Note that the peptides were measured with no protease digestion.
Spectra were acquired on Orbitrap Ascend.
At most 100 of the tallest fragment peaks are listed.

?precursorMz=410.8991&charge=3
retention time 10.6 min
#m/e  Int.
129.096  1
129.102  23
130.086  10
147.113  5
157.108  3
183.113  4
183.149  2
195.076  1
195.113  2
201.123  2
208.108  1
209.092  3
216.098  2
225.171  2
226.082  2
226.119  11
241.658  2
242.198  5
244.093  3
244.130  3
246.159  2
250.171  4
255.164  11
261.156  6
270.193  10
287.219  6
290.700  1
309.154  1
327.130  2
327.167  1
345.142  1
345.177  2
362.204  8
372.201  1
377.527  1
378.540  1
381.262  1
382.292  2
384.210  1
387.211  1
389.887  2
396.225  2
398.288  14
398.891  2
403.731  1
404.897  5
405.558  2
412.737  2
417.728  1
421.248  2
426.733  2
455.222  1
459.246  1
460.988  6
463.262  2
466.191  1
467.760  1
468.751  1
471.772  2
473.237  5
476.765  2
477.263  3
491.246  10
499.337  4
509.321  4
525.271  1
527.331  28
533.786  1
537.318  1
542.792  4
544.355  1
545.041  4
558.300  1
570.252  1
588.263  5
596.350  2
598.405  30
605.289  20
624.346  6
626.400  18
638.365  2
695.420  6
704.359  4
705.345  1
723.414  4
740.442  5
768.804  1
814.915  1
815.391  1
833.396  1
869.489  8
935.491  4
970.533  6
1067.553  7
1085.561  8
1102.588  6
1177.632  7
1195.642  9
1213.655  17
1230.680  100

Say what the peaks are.
147.113	y1 +K
261.156	y2 +N
362.204	y3 +T
491.246	y4 +E
605.289	y5 +N
704.359	y6 +V
833.396	y7 +E
270.193	b2 +RI
398.288	b3 +K
527.331	b4 +E
626.400	b5 +V
740.442	b6 +N
869.489	b7 +E
970.533	b8 +T
542.792	b9++ +N
129.102	y1-H2O
130.086	y1-NH3
244.130	y2-NH3
345.177	y3-NH3
473.237	y4-H2O
588.263	y5-NH3
815.391	y7-H2O
381.262	b3-NH3
509.321	b4-H2O
255.164	b4-H2O++
723.414	b6-NH3
426.733	b7-NH3++
476.765	b8-H2O++
1067.553	b9-NH3
533.786	b9-H2O++
242.198	a2
499.337	a4
598.405	a5
404.897	precursor-H2O+++
1230.680	precursor
327.130	internal NET-H2O
345.142	internal NET

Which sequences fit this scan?
- RIKEVNETNK - confident

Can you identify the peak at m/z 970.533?
The annotation at m/z 970.533 is b8, which stands for the first 8 residues (RIKEVNET), charge 1+.

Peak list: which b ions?
b2, b3, b4, b5, b6, b7, b8 and b9.